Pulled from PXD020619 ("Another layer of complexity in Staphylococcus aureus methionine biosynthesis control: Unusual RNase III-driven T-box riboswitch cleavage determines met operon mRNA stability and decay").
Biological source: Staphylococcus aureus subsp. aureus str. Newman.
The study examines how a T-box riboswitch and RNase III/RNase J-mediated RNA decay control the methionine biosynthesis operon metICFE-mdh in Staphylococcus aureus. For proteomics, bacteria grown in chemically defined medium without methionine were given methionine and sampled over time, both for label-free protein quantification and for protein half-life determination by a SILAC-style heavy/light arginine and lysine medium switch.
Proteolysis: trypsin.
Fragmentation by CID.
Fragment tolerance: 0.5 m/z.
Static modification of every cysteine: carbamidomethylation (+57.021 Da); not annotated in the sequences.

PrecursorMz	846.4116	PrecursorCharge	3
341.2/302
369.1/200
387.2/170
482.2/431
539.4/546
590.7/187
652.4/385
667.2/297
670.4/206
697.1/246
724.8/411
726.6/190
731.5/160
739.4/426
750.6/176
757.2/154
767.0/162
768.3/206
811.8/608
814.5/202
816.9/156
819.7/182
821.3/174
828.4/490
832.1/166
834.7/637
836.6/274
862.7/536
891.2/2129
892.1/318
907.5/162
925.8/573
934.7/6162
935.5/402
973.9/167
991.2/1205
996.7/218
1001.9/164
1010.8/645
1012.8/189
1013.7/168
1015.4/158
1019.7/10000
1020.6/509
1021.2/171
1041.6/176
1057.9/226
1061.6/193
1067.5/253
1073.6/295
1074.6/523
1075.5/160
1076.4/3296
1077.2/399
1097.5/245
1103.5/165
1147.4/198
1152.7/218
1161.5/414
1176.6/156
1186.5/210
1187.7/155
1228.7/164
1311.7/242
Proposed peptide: ESGLLGLSGTSSDLRDLSEEAESGK (very strong)
PTMs: none | Formula: C103H173N29O45 | Calculated mass: 2536.2140 Da | Precursor error: -0.4 ppm | Backbone bonds with an ion: 9 of 24
Fragment assignments:
482.2 b5-H2O
539.4 b6-H2O
652.4 b7-H2O
670.4 b7
724.8 y13++
739.4 b8-H2O
768.3 y14++
814.5 b9
836.6 y8
862.7 y16++
891.2 y17++
934.7 y18++
991.2 y19++
1019.7 y20++
1076.4 y21++
1186.5 b13-H2O
1187.7 b13-H2O iso1